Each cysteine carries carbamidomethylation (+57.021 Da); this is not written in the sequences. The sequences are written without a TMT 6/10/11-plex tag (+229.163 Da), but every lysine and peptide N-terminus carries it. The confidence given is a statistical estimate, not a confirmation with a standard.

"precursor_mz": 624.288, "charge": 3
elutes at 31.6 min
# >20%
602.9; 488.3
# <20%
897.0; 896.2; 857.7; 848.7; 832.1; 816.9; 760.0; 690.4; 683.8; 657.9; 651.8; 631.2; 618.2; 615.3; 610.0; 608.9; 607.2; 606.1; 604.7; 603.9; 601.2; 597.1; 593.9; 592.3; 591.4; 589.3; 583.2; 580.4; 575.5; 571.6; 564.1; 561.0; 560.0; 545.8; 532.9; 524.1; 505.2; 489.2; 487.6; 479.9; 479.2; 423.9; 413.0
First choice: CDM[+15.9949]EDERVVSTER (very high, 99%)
Mods: oxidation on M3 | Molecular formula: C70[13C]4H124N21[15N]O30S2 | Theoretical neutral mass: 1869.8400 Da | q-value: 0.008 | Protein match: Ras-related protein Rab-3C (Rab3c, P62823) | Location: 145-157 | Species: Mus musculus | Neutral mass: 1869.842 Da | Residues the ladder does not order: C1-D2, M3-E4, R7-R13
Labelled peaks: 423.9 (y7 2+) | 488.3 (y8 2+ +E) | 545.8 (y9 2+ +D) | 683.8 (y11 2+ +M[+15.9949]E) | 505.2 (b2 +CD) | 896.2 (b5 +M[+15.9949]ED) | 897.0 (b5 13C)

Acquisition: The sample under study is from Mus musculus. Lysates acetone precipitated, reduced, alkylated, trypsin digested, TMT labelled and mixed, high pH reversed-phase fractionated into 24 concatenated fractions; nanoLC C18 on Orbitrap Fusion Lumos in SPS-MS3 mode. Proteins were proteolysed with trypsin. The data were collected using CID fragmentation. Low-resolution MS/MS; allow 0.5 m/z on fragment masses.